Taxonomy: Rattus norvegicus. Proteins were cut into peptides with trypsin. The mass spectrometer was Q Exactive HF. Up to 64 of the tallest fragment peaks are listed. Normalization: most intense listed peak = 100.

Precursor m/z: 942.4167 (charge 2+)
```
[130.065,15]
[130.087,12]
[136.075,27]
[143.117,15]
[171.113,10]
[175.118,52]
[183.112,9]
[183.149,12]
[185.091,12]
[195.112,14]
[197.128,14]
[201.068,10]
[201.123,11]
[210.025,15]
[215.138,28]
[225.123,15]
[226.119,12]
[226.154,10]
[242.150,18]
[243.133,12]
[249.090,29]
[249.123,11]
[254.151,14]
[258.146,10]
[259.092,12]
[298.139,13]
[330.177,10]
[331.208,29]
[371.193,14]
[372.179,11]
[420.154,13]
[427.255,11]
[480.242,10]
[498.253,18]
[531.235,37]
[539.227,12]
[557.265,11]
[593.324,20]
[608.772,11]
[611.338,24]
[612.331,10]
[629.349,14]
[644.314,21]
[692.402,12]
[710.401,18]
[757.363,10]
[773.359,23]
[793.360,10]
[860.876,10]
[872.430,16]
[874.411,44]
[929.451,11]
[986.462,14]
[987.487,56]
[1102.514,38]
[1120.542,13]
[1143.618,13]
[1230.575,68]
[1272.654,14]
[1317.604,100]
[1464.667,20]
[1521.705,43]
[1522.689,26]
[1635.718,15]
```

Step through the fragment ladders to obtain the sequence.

The neutral mass of the precursor (m/z 942.4167, 2+) is 1882.819 Da.

From a start of water plus a proton (19.018), the y ions read from the C-terminal end:
y1 175.118: +156.100 = R
y3 531.235: +356.117 = perhaps C(+125.05) + Q (order unknown)
y4 644.314: +113.079 = L/I
y5 773.359: +129.045 = E
y6 874.411: +101.052 = T
y7 987.487: +113.076 = L/I
y8 1102.514: +115.027 = D
y 1230.575: +128.061 = perhaps Q, or A + G (order unknown)
y 1317.604: +87.029 = S
y 1464.667: +147.063 = F
y 1521.705: +57.038 = G
MH+ minus the last y ion: 362.12 = residues not identified by this step

From a start of one proton (1.007), the b ions read from the N-terminal end:
b2 249.090: +248.083 = perhaps M(+15.99) + T (order unknown)
b4 420.154: +171.064 = perhaps G + N (order unknown)

Between the cleavages of b 249.090 and y 1521.705, by the precursor mass: 114.04 = N

That gives [248.083 Da]NGFS[128.061 Da]DLTEL[356.117 Da]R; these steps do not settle the rest. L = Leu or Ile.

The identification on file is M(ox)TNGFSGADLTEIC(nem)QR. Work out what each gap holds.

Gap 248.083 -> M(ox)T (248.083)
Gap 128.061 -> GA (128.059)
Gap 356.117 -> C(nem)Q (356.115)
The peptide's calculated mass is 1882.819 Da.

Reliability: 99%
Assigned peaks:
- y1+, 175.118
- b2-CH4SO+, 185.091
- int LT-H2O, 197.128
- int LT, 215.138
- int EI-H2O, 225.123
- int EI, 243.133
- b2+, 249.090
- b4+, 420.154
- y3+, 531.235
- y4+, 644.314
- y5+, 773.359
- y6+, 874.411
- y7+, 987.487
- y8+, 1102.514
- y10+, 1230.575
- y11+, 1317.604
- y12+, 1464.667
- y13+, 1521.705
- y14+, 1635.718